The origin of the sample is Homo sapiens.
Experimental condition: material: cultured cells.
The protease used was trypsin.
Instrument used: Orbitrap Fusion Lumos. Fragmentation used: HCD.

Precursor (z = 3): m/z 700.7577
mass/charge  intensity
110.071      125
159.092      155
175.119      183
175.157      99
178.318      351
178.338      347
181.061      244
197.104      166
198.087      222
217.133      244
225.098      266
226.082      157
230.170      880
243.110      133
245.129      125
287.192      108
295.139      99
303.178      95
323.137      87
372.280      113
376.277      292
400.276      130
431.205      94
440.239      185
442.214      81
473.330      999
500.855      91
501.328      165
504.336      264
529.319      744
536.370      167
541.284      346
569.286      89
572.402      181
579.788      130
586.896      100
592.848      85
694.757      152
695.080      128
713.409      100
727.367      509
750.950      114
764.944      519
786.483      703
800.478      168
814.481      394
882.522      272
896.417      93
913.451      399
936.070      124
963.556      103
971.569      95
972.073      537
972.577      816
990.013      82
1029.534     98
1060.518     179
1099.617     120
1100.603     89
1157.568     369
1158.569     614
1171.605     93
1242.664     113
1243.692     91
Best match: [TMT6plex]-GLEPSQSTAAK[TMT6plex]VPK[TMT6plex] (secure)
PTMs: a TMT 6/10/11-plex tag on the N-terminus, a TMT 6/10/11-plex tag on K11 and a TMT 6/10/11-plex tag on K14 | Molecular formula: C85[13C]12H165N20[15N]3O27 | Intensity explained: 40% | Protein's organism: Homo sapiens | Order not shown by the fragments: P4-S5, Q6-S7
Fragment ions:
230.170	whole tag
287.192	b1
372.280	a2
376.277	y1
400.276	b2
473.330	y2
500.855	y5^2+
501.328	a3
529.319	b3
536.370	y6^2+
572.402	y3
586.896	y7^2+
694.757	prec-18^3+
695.080	prec-17^3+
713.409	b5
764.944	b11^2+
786.483	y11^2+
814.481	b12^2+
1029.534	b8
1171.605	b10